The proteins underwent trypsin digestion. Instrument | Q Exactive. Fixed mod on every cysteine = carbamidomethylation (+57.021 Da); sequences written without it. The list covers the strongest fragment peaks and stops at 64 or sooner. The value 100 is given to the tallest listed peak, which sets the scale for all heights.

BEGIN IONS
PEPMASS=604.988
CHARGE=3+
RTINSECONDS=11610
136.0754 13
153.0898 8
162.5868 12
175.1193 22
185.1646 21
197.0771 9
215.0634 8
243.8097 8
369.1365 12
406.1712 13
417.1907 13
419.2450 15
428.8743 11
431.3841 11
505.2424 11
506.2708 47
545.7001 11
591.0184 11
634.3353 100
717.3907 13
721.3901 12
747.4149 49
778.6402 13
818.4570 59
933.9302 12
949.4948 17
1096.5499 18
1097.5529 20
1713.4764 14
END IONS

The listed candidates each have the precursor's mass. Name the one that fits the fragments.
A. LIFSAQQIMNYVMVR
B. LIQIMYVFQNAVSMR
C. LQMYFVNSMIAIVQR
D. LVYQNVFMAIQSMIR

LVYQNVFMAIQSMIR, labeled D. Counting the matched b and y ions gives 1 for A, 1 for B, 1 for C and 9 for D.

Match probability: 99%
Labelled peaks: 175.12 (y1), 419.25 (y3), 506.27 (y4), 634.34 (y5), 747.41 (y6), 818.46 (y7), 949.49 (y8), 1096.55 (y9), 717.39 (b6), 185.16 (a2), 406.17 (int. YQN), 505.24 (int. VYQN), 136.08 (immonium Y), 1097.55 (y9 isotope)